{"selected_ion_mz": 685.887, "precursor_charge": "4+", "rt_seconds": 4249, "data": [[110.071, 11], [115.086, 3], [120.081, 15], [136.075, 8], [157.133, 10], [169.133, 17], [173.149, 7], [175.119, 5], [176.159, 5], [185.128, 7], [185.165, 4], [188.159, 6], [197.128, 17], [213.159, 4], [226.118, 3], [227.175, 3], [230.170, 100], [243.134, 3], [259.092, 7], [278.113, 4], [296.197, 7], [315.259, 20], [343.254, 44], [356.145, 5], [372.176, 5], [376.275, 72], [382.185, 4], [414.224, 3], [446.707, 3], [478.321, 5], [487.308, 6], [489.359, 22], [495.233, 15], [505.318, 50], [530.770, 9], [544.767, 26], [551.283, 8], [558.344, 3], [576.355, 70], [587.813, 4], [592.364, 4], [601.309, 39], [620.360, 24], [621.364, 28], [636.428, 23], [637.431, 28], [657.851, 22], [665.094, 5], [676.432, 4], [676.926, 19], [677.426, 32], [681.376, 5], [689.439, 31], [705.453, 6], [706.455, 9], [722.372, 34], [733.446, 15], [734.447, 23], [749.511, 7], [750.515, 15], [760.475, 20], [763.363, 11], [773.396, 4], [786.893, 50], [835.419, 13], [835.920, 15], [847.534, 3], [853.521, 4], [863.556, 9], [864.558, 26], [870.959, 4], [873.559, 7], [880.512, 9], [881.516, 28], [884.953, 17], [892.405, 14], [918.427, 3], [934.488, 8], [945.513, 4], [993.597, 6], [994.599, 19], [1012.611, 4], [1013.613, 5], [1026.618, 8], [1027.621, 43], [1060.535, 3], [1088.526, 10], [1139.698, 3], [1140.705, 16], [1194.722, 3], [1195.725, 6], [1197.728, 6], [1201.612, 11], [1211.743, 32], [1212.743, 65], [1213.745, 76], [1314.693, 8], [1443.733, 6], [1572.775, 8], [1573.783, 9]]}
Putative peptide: AWRHPDEPVLLEEPVVLALAEK[TMT6plex] [secure, 99%]
PTMs: a TMT 6/10/11-plex tag on K22 | Molecular formula: C124[13C]4H203N30[15N]O35 | Intensity explained: 46% | Backbone bonds with an ion: 18 of 21 | Protein match: Aldo-keto reductase family 1 member A1 (Akr1a1, Q9JII6) | Location: 219-240 | Taxon: Mus musculus
Annotation:
110.07 imm(H)
230.17 cleaved tag
296.20 internal-PVV
356.15 internal-EEP
372.18 internal-LEE
376.28 y_1
382.19 b_6 2+
414.22 b_3
446.71 b_7 2+
487.31 y_2-H2O
495.23 b_8 2+
505.32 y_2
544.77 b_9 2+
551.28 b_4
558.34 y_3-H2O
576.36 y_3
601.31 b_10 2+
657.85 b_11 2+
681.38 prec-H2O 4+
689.44 y_4
722.37 b_12 2+
760.48 y_5
763.36 b_6
786.89 b_13 2+
835.42 b_14 2+
835.92 b_14 2+ isotope
873.56 y_6
884.95 b_15 2+
892.41 b_7
934.49 b_16 2+
1060.54 a_9
1088.53 b_9
1201.61 b_10
1314.69 b_11
1443.73 b_12
1572.78 b_13
1573.78 b_13 isotope

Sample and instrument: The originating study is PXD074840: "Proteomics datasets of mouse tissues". Source organism: Mus musculus. Sample conditions: strain: C57BL/6N; sex: male and female mixed in TMT set. The enzyme used for digestion was trypsin. Data were collected with HCD fragmentation on Orbitrap Exploris 240.